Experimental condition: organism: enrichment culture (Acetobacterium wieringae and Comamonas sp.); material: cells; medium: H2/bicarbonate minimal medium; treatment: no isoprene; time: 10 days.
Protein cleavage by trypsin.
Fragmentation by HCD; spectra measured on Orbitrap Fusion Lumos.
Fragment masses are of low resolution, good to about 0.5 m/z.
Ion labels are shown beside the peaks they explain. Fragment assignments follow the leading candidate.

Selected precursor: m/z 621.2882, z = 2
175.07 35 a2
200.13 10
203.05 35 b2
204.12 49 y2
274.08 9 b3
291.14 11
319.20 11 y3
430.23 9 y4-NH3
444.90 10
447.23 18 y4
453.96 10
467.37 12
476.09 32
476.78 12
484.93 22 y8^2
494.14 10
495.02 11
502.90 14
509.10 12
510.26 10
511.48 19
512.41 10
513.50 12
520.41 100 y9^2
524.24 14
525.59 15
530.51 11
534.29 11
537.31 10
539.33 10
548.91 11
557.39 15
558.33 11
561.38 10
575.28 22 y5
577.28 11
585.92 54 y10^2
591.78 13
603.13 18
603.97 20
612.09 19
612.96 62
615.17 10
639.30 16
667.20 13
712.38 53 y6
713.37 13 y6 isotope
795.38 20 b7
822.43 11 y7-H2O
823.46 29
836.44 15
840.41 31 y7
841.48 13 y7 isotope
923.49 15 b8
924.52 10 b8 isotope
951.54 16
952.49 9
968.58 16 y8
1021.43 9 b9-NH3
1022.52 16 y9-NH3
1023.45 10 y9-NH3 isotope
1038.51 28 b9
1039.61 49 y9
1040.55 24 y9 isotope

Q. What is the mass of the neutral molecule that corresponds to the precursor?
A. Taking the proton mass 1.00728 off the m/z and then multiplying by 2 gives 1240.562 Da.

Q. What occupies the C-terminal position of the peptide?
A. K, that is, lysine.

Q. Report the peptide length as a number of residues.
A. Number of residues: 11.

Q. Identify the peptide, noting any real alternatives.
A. AMAQQHQQDGK 99%

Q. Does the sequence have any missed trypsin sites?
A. No, none.